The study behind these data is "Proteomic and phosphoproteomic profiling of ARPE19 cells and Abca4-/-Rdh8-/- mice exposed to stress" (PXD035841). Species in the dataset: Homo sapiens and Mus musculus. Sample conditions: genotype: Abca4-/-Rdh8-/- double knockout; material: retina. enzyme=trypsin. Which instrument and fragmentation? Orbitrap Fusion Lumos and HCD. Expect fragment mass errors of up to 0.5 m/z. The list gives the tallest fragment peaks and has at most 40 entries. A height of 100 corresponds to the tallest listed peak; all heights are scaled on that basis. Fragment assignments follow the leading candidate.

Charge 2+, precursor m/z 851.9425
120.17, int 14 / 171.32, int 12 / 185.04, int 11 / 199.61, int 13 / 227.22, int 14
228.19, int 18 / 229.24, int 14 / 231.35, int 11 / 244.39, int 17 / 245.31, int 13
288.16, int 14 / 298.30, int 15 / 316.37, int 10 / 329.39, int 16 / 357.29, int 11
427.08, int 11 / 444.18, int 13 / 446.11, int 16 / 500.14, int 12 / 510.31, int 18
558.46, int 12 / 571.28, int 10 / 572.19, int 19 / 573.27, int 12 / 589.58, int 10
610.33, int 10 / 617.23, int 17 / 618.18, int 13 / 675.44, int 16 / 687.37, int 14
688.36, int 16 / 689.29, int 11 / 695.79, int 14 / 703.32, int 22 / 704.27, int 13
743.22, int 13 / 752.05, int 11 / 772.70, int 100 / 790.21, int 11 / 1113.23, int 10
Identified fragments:
mz,ion
120.17,imm F
228.19,b3
357.29,y3-H2O
572.19,b6-H2O
675.44,y6
703.32,b7
704.27,b7 iso1
772.70,y7
Candidate sequences:
* GGLQSFLLDPAQTEAR | highly likely
Modifications: none
Formula: C74H119N21O25
Error: +1.1 ppm
Explained intensity: 34%
Organism: Mus musculus